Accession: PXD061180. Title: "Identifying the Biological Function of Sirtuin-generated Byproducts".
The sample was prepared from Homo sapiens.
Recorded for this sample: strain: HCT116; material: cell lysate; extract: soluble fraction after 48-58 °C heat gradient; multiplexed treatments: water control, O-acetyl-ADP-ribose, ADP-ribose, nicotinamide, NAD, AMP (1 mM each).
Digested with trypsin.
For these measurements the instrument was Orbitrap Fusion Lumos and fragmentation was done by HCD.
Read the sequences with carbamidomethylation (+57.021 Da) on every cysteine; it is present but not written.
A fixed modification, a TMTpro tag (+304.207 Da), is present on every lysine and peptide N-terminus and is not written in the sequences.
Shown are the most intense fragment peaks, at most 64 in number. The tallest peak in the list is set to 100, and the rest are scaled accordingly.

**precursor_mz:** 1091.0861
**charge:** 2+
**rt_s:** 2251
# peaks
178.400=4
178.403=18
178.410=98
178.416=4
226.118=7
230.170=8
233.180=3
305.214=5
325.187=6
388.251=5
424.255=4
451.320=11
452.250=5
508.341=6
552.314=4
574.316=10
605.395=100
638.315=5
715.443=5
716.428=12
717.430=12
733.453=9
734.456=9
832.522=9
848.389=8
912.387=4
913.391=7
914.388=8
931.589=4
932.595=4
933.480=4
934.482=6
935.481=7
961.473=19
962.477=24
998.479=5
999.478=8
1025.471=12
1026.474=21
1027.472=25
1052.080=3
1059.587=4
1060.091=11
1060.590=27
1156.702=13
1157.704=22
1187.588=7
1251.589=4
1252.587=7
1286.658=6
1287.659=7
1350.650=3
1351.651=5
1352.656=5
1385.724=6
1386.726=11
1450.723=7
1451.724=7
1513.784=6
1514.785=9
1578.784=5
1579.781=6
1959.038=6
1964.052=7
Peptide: M(ox)ADCGGLPQVVQPGK 0.99
Formula: C81[13C]14H159N21[15N]4O28S2 | Calculated monoisotopic mass: 2180.1579 Da | Precursor error: -0.1 ppm | Cleavages seen: 10 of 14 | Taxon: Homo sapiens
Annotated peaks:
451.320  y1
508.341  y2
605.395  y3
733.453  y4
832.522  y5
931.589  y6
1156.702  y8
452.250  b1
638.315  b3
912.387  b6
1025.471  b7
715.443  y4-18
716.428  y4-17
574.316  b3-64
848.389  b6-64
961.473  b7-64
424.255  a1
325.187  int(PQV)
552.314  int(PQVVQ)
305.214  intact tag
932.595  y6 isotope